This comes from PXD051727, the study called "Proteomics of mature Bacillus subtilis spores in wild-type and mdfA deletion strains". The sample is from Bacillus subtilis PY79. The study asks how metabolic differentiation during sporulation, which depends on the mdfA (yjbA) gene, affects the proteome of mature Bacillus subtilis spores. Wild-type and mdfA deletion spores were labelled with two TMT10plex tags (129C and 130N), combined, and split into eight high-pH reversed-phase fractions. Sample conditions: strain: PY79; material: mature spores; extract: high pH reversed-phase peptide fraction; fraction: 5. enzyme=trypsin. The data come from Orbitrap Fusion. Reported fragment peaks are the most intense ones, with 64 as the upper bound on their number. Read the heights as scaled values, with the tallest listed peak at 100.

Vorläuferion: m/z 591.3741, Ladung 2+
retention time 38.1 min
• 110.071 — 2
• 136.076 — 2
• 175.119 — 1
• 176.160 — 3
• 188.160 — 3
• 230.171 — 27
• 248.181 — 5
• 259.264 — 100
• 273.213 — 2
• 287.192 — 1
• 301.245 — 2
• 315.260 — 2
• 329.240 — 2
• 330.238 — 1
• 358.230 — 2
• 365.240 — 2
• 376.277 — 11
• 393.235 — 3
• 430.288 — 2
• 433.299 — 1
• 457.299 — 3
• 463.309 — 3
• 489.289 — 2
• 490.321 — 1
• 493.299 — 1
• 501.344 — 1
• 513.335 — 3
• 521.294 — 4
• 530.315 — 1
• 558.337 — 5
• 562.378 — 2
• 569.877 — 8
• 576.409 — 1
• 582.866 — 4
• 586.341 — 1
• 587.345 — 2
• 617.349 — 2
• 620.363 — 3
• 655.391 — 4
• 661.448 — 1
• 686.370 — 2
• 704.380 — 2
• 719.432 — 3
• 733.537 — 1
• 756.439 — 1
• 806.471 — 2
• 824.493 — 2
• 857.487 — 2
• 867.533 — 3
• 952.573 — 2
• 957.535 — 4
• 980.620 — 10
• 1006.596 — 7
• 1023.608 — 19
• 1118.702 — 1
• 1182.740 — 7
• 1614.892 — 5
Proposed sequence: (+229.16)-GAYVVSK(+229.16)
P(correct): 90%
PTMs: a TMT 6/10/11-plex tag on the N-terminus and a TMT 6/10/11-plex tag on K7 | Molecular formula: C49[13C]8H94N10[15N]2O14 | Theoretical neutral mass: 1180.7222 Da | Precursor error: +9.7 ppm | Matched intensity: 21% | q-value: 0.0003 | Neutral mass: 1180.734 Da
Fragment assignments:
• 110.071 — 2 <unknown>
• 136.076 — 2 <Y immonium>
• 175.119 — 1 <unknown>
• 176.160 — 3 <unknown>
• 188.160 — 3 <unknown>
• 230.171 — 27 <whole tag>
• 248.181 — 5 <unknown>
• 259.264 — 100 <unknown>
• 273.213 — 2 <unknown>
• 287.192 — 1 <b1>
• 301.245 — 2 <unknown>
• 315.260 — 2 <unknown>
• 329.240 — 2 <unknown>
• 330.238 — 1 <a2>
• 358.230 — 2 <b2>
• 365.240 — 2 <unknown>
• 376.277 — 11 <y1>
• 393.235 — 3 <unknown>
• 430.288 — 2 <unknown>
• 433.299 — 1 <unknown>
• 457.299 — 3 <unknown>
• 463.309 — 3 <y2>
• 489.289 — 2 <unknown>
• 490.321 — 1 <unknown>
• 493.299 — 1 <a3>
• 501.344 — 1 <unknown>
• 513.335 — 3 <unknown>
• 521.294 — 4 <b3>
• 530.315 — 1 <unknown>
• 558.337 — 5 <unknown>
• 562.378 — 2 <y3>
• 569.877 — 8 <unknown>
• 576.409 — 1 <unknown>
• 582.866 — 4 <unknown>
• 586.341 — 1 <unknown>
• 587.345 — 2 <unknown>
• 617.349 — 2 <unknown>
• 620.363 — 3 <b4>
• 655.391 — 4 <unknown>
• 661.448 — 1 <y4>
• 686.370 — 2 <unknown>
• 704.380 — 2 <unknown>
• 719.432 — 3 <b5>
• 733.537 — 1 <unknown>
• 756.439 — 1 <unknown>
• 806.471 — 2 <b6>
• 824.493 — 2 <unknown>
• 857.487 — 2 <unknown>
• 867.533 — 3 <unknown>
• 952.573 — 2 <unknown>
• 957.535 — 4 <unknown>
• 980.620 — 10 <unknown>
• 1006.596 — 7 <unknown>
• 1023.608 — 19 <unknown>
• 1118.702 — 1 <unknown>
• 1182.740 — 7 <unknown>
• 1614.892 — 5 <unknown>